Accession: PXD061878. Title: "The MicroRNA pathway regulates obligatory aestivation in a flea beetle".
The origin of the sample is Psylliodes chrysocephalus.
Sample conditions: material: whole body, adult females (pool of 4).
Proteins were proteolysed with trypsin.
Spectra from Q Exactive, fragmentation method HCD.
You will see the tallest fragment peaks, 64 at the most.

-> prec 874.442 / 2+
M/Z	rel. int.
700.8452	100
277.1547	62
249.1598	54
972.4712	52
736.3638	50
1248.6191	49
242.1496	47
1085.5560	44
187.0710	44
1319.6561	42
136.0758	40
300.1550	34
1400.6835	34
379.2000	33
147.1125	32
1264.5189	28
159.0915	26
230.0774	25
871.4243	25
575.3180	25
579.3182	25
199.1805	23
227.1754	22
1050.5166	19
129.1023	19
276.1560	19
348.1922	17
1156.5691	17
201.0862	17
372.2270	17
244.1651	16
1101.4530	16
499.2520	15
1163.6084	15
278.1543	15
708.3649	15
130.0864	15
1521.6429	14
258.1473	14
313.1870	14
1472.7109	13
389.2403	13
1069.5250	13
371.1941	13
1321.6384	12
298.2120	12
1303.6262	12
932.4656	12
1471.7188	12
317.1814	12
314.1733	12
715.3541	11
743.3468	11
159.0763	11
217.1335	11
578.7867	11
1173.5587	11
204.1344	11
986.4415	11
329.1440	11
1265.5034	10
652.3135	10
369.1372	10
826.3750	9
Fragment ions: 147.1125 is y1+ +K | 276.1560 is y2+ +E | 389.2403 is y3+ +L | 575.3180 is y4+ +W | 932.4656 is y7+ +DLE | 1069.5250 is y8+ +H | 1156.5691 is y9+ +S | 578.7867 is y9++ | 1303.6262 is y10+ +F | 652.3135 is y10++ | 1400.6835 is y11+ +P | 700.8452 is y11++ | 1471.7188 is y12+ +A | 736.3638 is y12++ | 277.1547 is b2+ +YL | 348.1922 is b3+ +A | 1173.5587 is b10+ | 1472.7109 is b12+ +WL | 129.1023 is y1-H2O+ | 130.0864 is y1-NH3+ | 258.1473 is y2-H2O+ | 249.1598 is a2+ | 136.0758 is Imm-Y | 159.0915 is Imm-W
Best hit: YLAPFSHDLEWLEK
Probability correct: 99%
Mods: none
Calculated mass: 1746.8617 Da
Intensity explained: 43%
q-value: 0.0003
From protein: Partial AB-hydrolase lipase domain-containing protein (PSYICH_LOCUS4970, A0A9P0CQ63)
Organism: Psylliodes chrysocephalus
Measured neutral mass: 1746.869 Da
Residues whose order the peaks leave open: Y1-L2, D8-E10